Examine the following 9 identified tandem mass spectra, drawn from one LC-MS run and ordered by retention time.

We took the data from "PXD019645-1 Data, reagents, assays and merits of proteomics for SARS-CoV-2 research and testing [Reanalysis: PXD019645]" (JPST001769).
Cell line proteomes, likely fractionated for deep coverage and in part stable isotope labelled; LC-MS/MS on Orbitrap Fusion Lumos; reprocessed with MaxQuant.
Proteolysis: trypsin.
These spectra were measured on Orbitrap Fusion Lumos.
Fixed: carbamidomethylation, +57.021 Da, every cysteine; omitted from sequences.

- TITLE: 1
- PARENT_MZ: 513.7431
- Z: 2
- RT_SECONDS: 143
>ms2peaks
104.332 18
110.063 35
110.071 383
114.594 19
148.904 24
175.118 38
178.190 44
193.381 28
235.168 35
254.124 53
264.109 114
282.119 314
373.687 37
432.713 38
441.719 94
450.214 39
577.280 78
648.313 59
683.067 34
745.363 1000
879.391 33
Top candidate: SGHPAPSSMR
Conf.: 0.99
Precursor mass error: +0.4 ppm
Intensity explained: 88%
What each peak is: 745.363 (y7); 110.071 (H immonium); 282.119 (b3); 264.109 (b3-H2O); 441.719 (y8++); 577.280 (y5); 648.313 (y6); 254.124 (a3); 450.214 (b5); 432.713 (y8-H2O++); 175.118 (y1)

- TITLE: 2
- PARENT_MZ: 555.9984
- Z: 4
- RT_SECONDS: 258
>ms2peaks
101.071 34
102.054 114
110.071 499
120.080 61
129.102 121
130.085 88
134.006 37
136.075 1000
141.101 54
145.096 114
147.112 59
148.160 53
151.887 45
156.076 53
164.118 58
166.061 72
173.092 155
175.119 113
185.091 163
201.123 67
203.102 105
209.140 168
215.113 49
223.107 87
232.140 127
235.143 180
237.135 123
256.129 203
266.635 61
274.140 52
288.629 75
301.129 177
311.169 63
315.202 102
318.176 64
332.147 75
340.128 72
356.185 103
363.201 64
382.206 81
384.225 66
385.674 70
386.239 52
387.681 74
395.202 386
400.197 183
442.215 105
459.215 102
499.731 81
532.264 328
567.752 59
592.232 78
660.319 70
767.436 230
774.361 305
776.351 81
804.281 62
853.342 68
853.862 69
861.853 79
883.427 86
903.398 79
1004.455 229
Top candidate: VYHVHSDSYETENQHYGR
Conf.: 0.99
Precursor mass error: +1.1 ppm
Intensity explained: 56%
What each peak is: 136.075 (Y immonium); 110.071 (H immonium); 395.202 (y3); 532.264 (y4); 774.361 (y6); 1004.455 (y8); 400.197 (b3); 235.143 (a2); 301.129 (int. YH); 209.140 (int. HV-CO); 232.140 (y2); 237.135 (int. HV); 102.054 (E immonium); 175.119 (y1); 861.853 (y14++); 903.398 (y7); 387.681 (y6++); 660.319 (y5); 853.342 (y14-NH3++); 266.635 (y4++); 215.113 (y2-NH3); 101.071 (Q immonium)

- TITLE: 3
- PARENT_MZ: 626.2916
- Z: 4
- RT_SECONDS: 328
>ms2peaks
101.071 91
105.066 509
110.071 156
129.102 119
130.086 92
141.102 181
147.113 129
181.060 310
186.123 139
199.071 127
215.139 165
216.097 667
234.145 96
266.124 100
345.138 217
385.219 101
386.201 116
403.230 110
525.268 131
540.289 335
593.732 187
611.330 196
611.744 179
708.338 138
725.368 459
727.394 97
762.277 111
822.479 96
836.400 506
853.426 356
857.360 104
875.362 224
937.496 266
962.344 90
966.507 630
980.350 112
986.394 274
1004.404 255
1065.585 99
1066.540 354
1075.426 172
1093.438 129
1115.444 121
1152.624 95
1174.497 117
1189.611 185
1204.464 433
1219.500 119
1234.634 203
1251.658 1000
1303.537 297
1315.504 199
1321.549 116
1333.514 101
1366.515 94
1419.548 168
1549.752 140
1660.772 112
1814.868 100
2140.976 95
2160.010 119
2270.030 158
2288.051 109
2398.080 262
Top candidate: SQEIDDHQHEMSVLQNAHQQK
Conf.: 0.99
Precursor mass error: +0.8 ppm
Intensity explained: 45%
What each peak is: 216.097 (b2); 966.507 (y8); 836.400 (y7-NH3); 725.368 (y6); 853.426 (y7); 540.289 (y4); 2398.080 (y20-NH3); 345.138 (b3); 611.330 (y5); 1419.548 (b12-H2O); 2270.030 (y19-NH3); 110.071 (H immonium); 1549.752 (y13); 708.338 (y6-NH3); 147.113 (y1); 199.071 (b2-NH3); 129.102 (y1-H2O); 1219.500 (b10); 386.201 (y3-NH3); 1660.772 (y14-NH3); 403.230 (y3); 1333.514 (b11-NH3); 385.219 (y3-H2O); 266.124 (int. HQ); 1814.868 (y15); 1065.585 (y9); 2140.976 (y18-NH3); 130.086 (y1-NH3); 101.071 (Q immonium)

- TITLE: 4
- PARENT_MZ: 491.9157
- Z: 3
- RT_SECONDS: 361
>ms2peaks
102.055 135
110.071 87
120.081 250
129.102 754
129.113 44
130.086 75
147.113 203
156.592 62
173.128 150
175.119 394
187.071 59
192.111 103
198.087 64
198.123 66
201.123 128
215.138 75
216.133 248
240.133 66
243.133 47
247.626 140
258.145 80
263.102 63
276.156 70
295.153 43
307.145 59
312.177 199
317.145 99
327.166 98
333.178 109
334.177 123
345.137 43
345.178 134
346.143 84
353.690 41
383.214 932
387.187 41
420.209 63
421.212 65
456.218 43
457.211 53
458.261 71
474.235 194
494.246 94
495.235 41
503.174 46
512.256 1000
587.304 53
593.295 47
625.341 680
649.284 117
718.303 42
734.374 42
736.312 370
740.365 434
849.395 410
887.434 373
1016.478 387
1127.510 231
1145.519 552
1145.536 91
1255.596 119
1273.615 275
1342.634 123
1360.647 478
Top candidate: ISKEEFDLEAHR
Conf.: 0.99
Precursor mass error: -0.5 ppm
Intensity explained: 76%
What each peak is: 512.256 (y4); 383.214 (y3); 625.341 (y5); 1145.519 (y9); 1360.647 (y11); 740.365 (y6); 849.395 (b7); 175.119 (y1); 1016.478 (y8); 887.434 (y7); 1273.615 (y10); 120.081 (F immonium); 216.133 (int. SK); 1127.510 (y9-H2O); 312.177 (y2); 173.128 (a2); 247.626 (y4-H2O++); 102.055 (E immonium); 345.178 (int. SKE); 201.123 (b2); 1342.634 (y11-H2O); 1255.596 (y10-H2O); 192.111 (y3++); 327.166 (int. SKE-H2O); 494.246 (y4-H2O); 1145.536 (b10-NH3); 110.071 (H immonium); 258.145 (int. KE); 215.138 (int. LE-CO); 458.261 (b4); 198.123 (int. SK-H2O); 240.133 (int. KE-H2O); 263.102 (int. FD); 156.592 (y2++); 587.304 (b5); 243.133 (int. LE); 129.113 (R immonium); 295.153 (y2-NH3); 734.374 (b6); 387.187 (int. KEE); 495.235 (y4-NH3)

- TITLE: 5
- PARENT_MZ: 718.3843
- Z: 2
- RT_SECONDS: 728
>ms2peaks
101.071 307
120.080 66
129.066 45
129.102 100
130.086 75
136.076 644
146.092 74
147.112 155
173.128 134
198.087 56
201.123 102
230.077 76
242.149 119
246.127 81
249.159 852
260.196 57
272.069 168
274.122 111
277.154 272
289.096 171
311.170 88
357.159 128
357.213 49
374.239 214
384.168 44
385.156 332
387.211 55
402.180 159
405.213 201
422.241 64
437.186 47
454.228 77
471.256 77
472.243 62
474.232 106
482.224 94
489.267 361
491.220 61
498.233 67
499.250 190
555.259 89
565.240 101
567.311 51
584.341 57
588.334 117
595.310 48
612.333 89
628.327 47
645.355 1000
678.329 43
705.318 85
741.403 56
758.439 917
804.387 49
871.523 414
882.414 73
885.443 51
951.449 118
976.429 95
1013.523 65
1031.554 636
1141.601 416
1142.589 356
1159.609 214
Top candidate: YLQCILGVDNIK
Conf.: 0.99
Precursor mass error: -0.0 ppm
Intensity explained: 74%
What each peak is: 645.355 (y6); 758.439 (y7); 249.159 (a2); 136.076 (Y immonium); 1031.554 (y9); 1141.601 (y10-H2O); 871.523 (y8); 489.267 (y4); 1142.589 (y10-NH3); 101.071 (Q immonium); 277.154 (b2); 1159.609 (y10); 374.239 (y3); 405.213 (b3); 289.096 (int. QC); 402.180 (int. LQC); 147.112 (y1); 242.149 (int. LQ); 588.334 (y5); 274.122 (int. CI); 565.240 (b4); 129.102 (y1-H2O); 246.127 (int. CI-CO); 471.256 (y4-H2O); 230.077 (int. DN); 130.086 (y1-NH3); 472.243 (y4-NH3); 260.196 (y2); 357.213 (y3-NH3); 628.327 (y6-NH3); 678.329 (b5)

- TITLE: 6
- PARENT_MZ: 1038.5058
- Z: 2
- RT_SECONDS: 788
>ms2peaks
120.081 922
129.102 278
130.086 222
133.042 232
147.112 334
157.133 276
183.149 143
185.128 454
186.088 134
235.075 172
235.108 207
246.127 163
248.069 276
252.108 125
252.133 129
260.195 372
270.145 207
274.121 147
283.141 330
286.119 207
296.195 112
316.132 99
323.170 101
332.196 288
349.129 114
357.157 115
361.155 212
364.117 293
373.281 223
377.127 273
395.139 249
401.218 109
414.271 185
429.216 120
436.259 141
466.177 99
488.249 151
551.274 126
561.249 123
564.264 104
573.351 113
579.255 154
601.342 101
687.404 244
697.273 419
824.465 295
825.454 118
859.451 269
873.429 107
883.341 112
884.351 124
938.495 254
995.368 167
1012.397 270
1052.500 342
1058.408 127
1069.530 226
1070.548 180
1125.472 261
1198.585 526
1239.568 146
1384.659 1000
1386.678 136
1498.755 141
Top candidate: LAFSCIWEMNHNAEILK
Conf.: 0.99
Precursor mass error: +0.1 ppm
Intensity explained: 62%
What each peak is: 1384.659 (y11); 120.081 (F immonium); 1198.585 (y10); 185.128 (b2); 260.195 (y2); 1052.500 (y9-NH3); 147.112 (y1); 824.465 (y7); 332.196 (b3); 129.102 (y1-H2O); 157.133 (a2); 248.069 (int. SC); 377.127 (int. FSC-H2O); 938.495 (y8); 395.139 (int. FSC); 687.404 (y6); 133.042 (C(cam) immonium); 1069.530 (y9); 373.281 (y3); 130.086 (y1-NH3); 361.155 (int. SCI); 235.108 (int. FS); 246.127 (int. CI-CO); 579.255 (b5); 274.121 (int. CI); 186.088 (int. NA); 252.108 (int. NH); 561.249 (b5-H2O); 573.351 (y5); 401.218 (b4-H2O); 466.177 (int. AFSC)

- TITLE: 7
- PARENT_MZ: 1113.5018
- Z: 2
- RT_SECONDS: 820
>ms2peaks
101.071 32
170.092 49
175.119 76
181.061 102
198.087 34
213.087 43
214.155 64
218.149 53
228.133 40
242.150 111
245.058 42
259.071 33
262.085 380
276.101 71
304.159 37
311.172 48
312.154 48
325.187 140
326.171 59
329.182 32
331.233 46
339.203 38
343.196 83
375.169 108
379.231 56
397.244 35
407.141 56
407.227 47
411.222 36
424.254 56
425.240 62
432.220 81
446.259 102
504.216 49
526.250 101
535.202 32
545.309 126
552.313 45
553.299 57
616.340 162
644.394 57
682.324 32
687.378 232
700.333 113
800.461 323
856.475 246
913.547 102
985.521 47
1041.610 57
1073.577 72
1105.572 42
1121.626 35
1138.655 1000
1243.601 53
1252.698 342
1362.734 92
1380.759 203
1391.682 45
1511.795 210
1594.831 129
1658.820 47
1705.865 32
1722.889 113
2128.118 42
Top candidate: NM[+15.9949]IENSMFEEEPDVVDLAK
Conf.: 0.99
Precursor mass error: +1.0 ppm
Intensity explained: 19%
What each peak is: 262.085 (b2); 856.475 (y8); 375.169 (b3); 446.259 (y4); 644.394 (y6); 218.149 (y2); 1243.601 (y11); 504.216 (b4); 311.172 (b3-CH4SO); 985.521 (y9); 331.233 (y3); 245.058 (b2-NH3); 198.087 (b2-CH4SO)

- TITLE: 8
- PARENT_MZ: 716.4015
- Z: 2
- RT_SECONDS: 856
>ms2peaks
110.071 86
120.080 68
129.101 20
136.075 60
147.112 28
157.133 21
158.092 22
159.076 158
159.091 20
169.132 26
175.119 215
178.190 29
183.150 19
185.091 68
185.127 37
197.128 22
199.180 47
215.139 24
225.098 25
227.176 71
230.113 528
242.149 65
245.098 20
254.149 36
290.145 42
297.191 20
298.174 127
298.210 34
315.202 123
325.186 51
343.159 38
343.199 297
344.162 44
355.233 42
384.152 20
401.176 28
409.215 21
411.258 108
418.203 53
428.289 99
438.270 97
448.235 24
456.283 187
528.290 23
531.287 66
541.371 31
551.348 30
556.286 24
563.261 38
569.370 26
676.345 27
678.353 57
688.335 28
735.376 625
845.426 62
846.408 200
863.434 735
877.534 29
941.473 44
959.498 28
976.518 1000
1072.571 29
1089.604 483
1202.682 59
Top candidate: TGALLLQGFIQDR
Conf.: 0.99
Precursor mass error: +0.2 ppm
Intensity explained: 84%
What each peak is: 976.518 (y8); 863.434 (y7); 735.376 (y6); 230.113 (b3); 1089.604 (y9); 343.199 (b4); 175.119 (y1); 846.408 (y7-NH3); 456.283 (b5); 159.076 (b2); 315.202 (a4); 428.289 (a5); 438.270 (b5-H2O); 227.176 (int. LL); 120.080 (F immonium); 531.287 (y4); 242.149 (int. LQ); 845.426 (y7-H2O); 1202.682 (y10); 678.353 (y5); 418.203 (y3); 325.186 (b4-H2O); 199.180 (int. LL-CO); 290.145 (y2); 355.233 (int. LLQ); 185.127 (int. AL); 298.210 (int. ALL); 541.371 (a6); 551.348 (b6-H2O); 1072.571 (y9-NH3); 959.498 (y8-NH3); 401.176 (y3-NH3); 569.370 (b6); 158.092 (y1-NH3); 157.133 (int. AL-CO)

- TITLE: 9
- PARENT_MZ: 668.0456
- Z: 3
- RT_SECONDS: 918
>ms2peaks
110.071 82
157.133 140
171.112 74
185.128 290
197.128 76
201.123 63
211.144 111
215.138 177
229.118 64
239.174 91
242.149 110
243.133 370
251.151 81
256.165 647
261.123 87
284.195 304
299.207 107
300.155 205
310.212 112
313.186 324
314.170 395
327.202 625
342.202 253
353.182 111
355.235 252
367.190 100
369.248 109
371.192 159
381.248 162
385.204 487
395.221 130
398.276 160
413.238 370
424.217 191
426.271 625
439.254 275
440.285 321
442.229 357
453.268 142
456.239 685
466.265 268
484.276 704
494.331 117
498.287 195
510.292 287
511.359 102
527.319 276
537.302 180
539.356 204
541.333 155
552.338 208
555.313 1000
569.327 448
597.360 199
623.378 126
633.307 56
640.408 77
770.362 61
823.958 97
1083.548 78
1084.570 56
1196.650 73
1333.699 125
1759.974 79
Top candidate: ELISLLHLSLLHLEEDK
Conf.: 0.90
Precursor mass error: +0.2 ppm
Intensity explained: 10%
What each peak is: 243.133 (b2); 442.229 (y7++); 215.138 (a2); 1333.699 (y11); 823.958 (y14++); 110.071 (H immonium); 1759.974 (y15); 1196.650 (y10); 770.362 (y6); 633.307 (y5)